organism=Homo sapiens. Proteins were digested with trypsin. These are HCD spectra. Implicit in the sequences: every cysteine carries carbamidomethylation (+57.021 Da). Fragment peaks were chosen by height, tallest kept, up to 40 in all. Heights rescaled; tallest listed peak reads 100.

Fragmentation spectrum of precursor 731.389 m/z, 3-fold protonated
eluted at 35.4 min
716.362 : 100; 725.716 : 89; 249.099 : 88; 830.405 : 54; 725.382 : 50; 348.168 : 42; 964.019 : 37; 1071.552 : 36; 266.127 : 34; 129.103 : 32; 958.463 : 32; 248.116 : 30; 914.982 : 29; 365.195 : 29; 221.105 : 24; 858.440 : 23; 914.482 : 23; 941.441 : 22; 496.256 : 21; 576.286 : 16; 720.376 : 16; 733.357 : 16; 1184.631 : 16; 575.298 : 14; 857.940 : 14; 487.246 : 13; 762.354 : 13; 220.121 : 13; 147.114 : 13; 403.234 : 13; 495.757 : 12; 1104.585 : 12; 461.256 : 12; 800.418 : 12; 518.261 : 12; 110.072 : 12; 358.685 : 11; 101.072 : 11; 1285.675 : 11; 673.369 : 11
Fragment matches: {"a1": 101.072, "Imm-H": 110.072, "y1-18": 129.103, "y1": 147.114, "b2-18": 248.116, "b2-17": 249.099, "b2": 266.127, "b3-17": 348.168, "y6(2+)": 358.685, "b3": 365.195, "y3": 403.234, "b4-17": 461.256, "b9-18(2+)": 495.757, "y4": 518.261, "b5-18": 575.298, "b5-17": 576.286, "b12-17(2+)": 673.369, "y6": 716.362, "p-18(3+)": 725.382, "p-17(3+)": 725.716, "b7-17": 762.354, "y14(2+)": 800.418, "y7": 830.405, "y15(2+)": 857.940, "y15(2+) isotope": 858.440, "y16(2+)": 914.482, "y16(2+) isotope": 914.982, "y8-17": 941.441, "y8": 958.463, "y17(2+)": 964.019, "y9": 1071.552, "b10-17": 1104.585, "y10": 1184.631, "y11": 1285.675}
Suggested sequence: QHVIDGEKTIIQNPTDQQK
Match probability: 99%
Formula: C93H154N28O33; Bond coverage: 13 of 18; Source protein: Proliferation-associated protein 2G4 (PA2G4, Q9UQ80); Stretches of unproven order: Q1-H2, G6-K8, P14-T15